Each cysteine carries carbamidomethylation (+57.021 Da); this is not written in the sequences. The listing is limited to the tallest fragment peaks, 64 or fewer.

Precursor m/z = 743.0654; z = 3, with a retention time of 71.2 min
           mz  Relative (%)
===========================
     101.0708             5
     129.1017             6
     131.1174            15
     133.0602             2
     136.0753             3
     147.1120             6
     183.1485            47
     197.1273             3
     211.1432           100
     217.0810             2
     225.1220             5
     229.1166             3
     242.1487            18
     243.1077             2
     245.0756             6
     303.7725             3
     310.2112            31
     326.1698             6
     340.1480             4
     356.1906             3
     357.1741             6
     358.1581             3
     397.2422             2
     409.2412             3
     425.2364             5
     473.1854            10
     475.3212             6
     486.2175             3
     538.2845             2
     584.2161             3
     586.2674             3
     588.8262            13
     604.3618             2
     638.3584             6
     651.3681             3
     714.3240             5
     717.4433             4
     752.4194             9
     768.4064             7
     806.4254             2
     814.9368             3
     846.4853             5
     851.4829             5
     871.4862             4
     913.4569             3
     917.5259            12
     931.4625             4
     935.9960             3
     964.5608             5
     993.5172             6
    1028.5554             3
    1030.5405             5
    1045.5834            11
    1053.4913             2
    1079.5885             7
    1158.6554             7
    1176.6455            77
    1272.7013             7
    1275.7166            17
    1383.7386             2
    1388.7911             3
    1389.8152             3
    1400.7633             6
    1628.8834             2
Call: LQDEIDIQNLQAELESLKK
Certainty: 99%
Modifications: none; Explained intensity: 28%; Backbone bonds with an ion: 15 of 18; From protein: Major antigen-like (LOC116302483, A0A6P8IMP2); Residues: 2744-2762; Order taken from the database: L1-Q2, S16-K18
Identified fragments:
Imm-Q 101.0708
y1-H2O 129.1017
y1 147.1120
b2-NH3 225.1220
b2 242.1487
b3-NH3 340.1480
IQN internal 356.1906
b3 357.1741
DEI internal 358.1581
DEID internal 473.1854
y4 475.3212
b4 486.2175
y5 604.3618
b6 714.3240
y6 717.4433
y14-NH3^2+ 806.4254
y14^2+ 814.9368
y7 846.4853
y15^2+ 871.4862
y8 917.5259
y16^2+ 935.9960
y17^2+ 993.5172
y9-NH3 1028.5554
y9 1045.5834
y10 1158.6554
y11 1272.7013
y12-NH3 1383.7386
y12 1400.7633
y14 1628.8834

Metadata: The sample is from Actinia fragacea. The sample: extract: SDT buffer protein extract, trypsin digest. enzyme=trypsin. Recorded on Q Exactive HF.